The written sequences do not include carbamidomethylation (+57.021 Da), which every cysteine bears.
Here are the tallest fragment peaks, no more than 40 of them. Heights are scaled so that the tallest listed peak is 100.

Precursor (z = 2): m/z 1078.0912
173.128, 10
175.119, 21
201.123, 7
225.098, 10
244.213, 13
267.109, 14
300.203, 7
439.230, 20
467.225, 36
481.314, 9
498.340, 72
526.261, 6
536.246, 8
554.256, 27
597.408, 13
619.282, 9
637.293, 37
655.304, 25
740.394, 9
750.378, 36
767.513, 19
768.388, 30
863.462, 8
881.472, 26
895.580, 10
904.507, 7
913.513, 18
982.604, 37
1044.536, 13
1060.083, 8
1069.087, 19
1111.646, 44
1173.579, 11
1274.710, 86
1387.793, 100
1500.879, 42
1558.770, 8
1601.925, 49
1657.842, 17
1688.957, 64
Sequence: SLEHSTILYESQGLVPLLR, near certain, 99%
PTMs: none; Mass error: -0.3 ppm; Share of listed intensity explained: 96%; Backbone bonds with an ion: 14 of 18; Observed mass: 2154.168 Da
Marked peaks: 173.13 a2, 175.12 y1, 201.12 b2, 225.10 int. HS, 267.11 int. EH, 439.23 a4, 467.23 b4, 481.31 y4-NH3, 498.34 y4, 526.26 a5, 536.25 b5-H2O, 554.26 b5, 597.41 y5, 637.29 b6-H2O, 655.30 b6, 740.39 a7, 750.38 b7-H2O, 767.51 y7, 768.39 b7, 863.46 b8-H2O, 881.47 b8, 895.58 y8, 904.51 y16-H2O++, 913.51 y16++, 982.60 y9, 1044.54 b9, 1069.09 prec-H2O++, 1111.65 y10, 1173.58 b10, 1274.71 y11, 1387.79 y12, 1500.88 y13, 1558.77 b14, 1601.93 y14, 1657.84 b15, 1688.96 y15

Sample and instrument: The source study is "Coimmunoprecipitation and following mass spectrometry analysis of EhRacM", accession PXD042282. The sample was prepared from Entamoeba histolytica HM-1:IMSS. Sample conditions: strain: HM-1:IMSS; material: trophozoites; genotype: empty vector (pEhEx-HA mock); treatment: DSP crosslinking; medium: BIS medium; extract: anti-HA co-immunoprecipitation eluate. The digestion used trypsin. The instrument in this experiment was Orbitrap Fusion Lumos.